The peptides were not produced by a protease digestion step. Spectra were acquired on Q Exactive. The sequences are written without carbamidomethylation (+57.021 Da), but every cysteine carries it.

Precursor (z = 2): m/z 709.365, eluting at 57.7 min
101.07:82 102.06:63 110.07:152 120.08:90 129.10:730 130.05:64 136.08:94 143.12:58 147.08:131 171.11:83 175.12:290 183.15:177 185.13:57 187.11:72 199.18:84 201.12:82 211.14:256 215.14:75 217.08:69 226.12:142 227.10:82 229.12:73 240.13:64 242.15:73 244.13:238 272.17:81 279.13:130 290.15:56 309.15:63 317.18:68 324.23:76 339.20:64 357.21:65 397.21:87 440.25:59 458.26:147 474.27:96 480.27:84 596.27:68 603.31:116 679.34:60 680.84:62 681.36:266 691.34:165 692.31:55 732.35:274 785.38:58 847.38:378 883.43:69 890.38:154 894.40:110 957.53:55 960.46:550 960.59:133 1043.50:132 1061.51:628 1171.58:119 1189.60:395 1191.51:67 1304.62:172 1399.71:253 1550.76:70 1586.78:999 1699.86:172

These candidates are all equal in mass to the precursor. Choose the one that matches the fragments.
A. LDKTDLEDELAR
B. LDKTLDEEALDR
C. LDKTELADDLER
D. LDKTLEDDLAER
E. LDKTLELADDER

Which one? B, LDKTLDEEALDR. Ion types: b and y; matched: 10 for A, 13 for B, 8 for C, 10 for D and 9 for E.

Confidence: 0.99
Ions assigned: 102.06 -> imm E; 175.12 -> y1; 201.12 -> a2; 229.12 -> b2; 290.15 -> y2; 339.20 -> b3-18; 357.21 -> b3; 440.25 -> b4-18; 458.26 -> b4; 474.27 -> y4; 603.31 -> y5; 732.35 -> y6; 847.38 -> y7; 960.46 -> y8; 1043.50 -> y9-18; 1061.51 -> y9; 1189.60 -> y10; 1304.62 -> y11